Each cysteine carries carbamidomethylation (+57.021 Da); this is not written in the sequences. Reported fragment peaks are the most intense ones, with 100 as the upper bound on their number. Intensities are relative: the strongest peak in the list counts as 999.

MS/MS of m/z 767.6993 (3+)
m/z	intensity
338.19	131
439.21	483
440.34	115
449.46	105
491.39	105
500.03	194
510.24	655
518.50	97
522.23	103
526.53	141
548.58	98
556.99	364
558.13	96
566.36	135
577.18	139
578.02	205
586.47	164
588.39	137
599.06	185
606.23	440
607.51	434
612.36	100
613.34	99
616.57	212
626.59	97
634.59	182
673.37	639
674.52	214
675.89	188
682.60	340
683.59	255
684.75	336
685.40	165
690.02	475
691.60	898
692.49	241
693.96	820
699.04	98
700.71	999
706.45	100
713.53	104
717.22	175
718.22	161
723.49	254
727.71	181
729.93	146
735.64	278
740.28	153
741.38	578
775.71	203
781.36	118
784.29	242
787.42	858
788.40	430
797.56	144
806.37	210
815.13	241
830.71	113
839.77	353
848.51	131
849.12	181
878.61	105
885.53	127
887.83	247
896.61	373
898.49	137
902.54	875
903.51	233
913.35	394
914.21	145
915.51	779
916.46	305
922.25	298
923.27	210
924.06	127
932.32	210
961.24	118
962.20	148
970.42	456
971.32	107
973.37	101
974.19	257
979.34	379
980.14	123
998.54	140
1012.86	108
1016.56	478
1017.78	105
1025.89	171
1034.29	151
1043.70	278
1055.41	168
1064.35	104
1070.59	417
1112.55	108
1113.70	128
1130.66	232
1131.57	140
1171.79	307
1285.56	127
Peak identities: 338.19 y2 +YR, 439.21 y3 +T, 510.24 y4 +A, 673.37 y5 +Y, 787.42 y6 +N, 915.51 y7 +Q, 1016.56 y8 +T, 1130.66 y9 +N, 616.57 y10^2+ +T, 700.71 y12^2+ +PA, 848.51 y15^2+ +KPA, 922.25 y16^2+ +F, 979.34 y17^2+ +N[Deamidated], 1043.70 y18^2+ +Q, 606.23 b5, 902.54 b8 +KPA, 1070.59 b10 +PA, 586.47 b11^2+ +T, 693.96 b13^2+ +NT, 815.13 b15^2+ +QN, 896.61 b16^2+ +Y, 898.49 y7-NH3, 998.54 y8-H2O, 1112.55 y9-H2O, 706.45 a6, 440.34 y3 iso1, 674.52 y5 iso1, 788.40 y6 iso1, 903.51 b8 iso1, 916.46 y7 iso1, 1131.57 y9 iso1
Candidate peptides:
1. NTQN[Deamidated]FKPAPATNTQNYATYR: fair, 65%
2. N[Deamidated]TQNFKPAPATNTQNYATYR: speculative, 20%
3. NTQ[Deamidated]NFKPAPATNTQNYATYR: speculative, 10%

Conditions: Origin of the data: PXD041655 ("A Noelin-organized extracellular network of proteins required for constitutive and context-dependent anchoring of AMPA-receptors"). Species listed for the study: Mus musculus and Rattus norvegicus. Sample details: method: Orbitrap Elite, nanoLC-MS/MS, CID top-10, positive; genotype: wild type; treatment: affinity purification with anti-GluA1-4 antibody mix. Peptides were produced with trypsin as the protease. The data were collected using CID fragmentation. Expect fragment mass errors of up to 0.5 m/z.